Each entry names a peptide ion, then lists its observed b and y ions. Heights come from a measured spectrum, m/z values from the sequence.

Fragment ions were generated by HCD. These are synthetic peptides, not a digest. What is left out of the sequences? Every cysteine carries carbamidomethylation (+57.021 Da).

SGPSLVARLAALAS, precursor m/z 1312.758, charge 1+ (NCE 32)
```text
1225.726 100 "y13"
1207.716 91 "b13"
768.436 68 "b8"
1136.679 41 "b12"
442.230 29 "b5"
541.298 29 "b6"
952.557 19 "b10"
701.430 17 "y7"
881.520 16 "b9"
1023.595 16 "b11"
772.468 15 "y8"
612.335 14 "b7"
871.536 12 "y9"
984.620 12 "y10"
1168.705 11 "y12"
```

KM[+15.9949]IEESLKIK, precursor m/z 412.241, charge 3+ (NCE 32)
```text
388.292 100 "y3"
260.197 86 "y2"
588.408 71 "y5"
147.113 64 "y1"
389.222 61 "b3"
501.376 57 "y4"
518.264 54 "b4"
717.451 36 "y6"
846.493 36 "y7"
195.114 25 "b3++"
276.138 25 "b2"
294.708 25 "y5++"
324.157 25 "b5++"
647.307 25 "b5"
734.339 18 "b6"
480.292 11 "y8++"
259.636 7 "b4++"
544.805 7 "b9++"
```

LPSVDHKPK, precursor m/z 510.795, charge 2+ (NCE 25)
```text
454.253 100 "y8++"
244.166 29 "y2"
810.447 29 "y7"
777.425 28 "b7"
405.727 18 "y7++"
512.271 18 "b5"
509.319 17 "y4"
211.144 14 "b2"
907.500 9 "y8"
624.346 8 "y5"
147.113 6 "y1"
723.415 6 "y6"
372.261 5 "y3"
649.330 5 "b6"
298.176 4 "b3"
437.743 4 "b8++"
397.245 2 "b4"
```

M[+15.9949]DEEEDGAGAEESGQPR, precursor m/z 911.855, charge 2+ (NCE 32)
```text
930.428 100 "y9"
1058.486 85 "y11"
392.112 58 "b3"
1173.513 56 "y12"
263.070 55 "b2"
272.172 49 "y2"
544.284 37 "y5"
1302.556 37 "y13"
802.369 34 "y7"
1001.465 33 "y10"
673.326 32 "y6"
1431.598 25 "y14"
521.155 23 "b4"
873.406 22 "y8"
457.252 16 "y4"
765.224 8 "b6"
175.119 7 "y1"
```

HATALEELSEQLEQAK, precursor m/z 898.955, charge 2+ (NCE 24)
```text
209.103 100 "b2"
1588.807 46 "y14"
1303.638 36 "y11"
494.272 33 "b5"
865.441 33 "b8"
752.357 30 "b7"
932.468 30 "y8"
1487.759 30 "y13"
623.315 26 "b6"
1174.595 26 "y10"
1416.722 26 "y12"
310.151 18 "b3"
1322.659 18 "b12"
147.113 16 "y1"
381.188 16 "b4"
1081.516 16 "b10"
1045.552 15 "y9"
1451.701 15 "b13"
1209.575 13 "b11"
218.150 11 "y2"
346.208 11 "y3"
588.335 11 "y5"
661.833 10 "b12++"
1659.844 10 "y15"
```

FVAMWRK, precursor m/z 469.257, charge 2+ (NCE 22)
```text
691.371 100 "y5"
247.144 31 "b2"
346.189 23 "y5++"
620.334 15 "y4"
395.723 12 "y6++"
318.181 10 "b3"
489.293 10 "y3"
790.439 5 "y6"
791.402 3 "b6"
147.113 2 "y1"
303.214 1 "y2"
```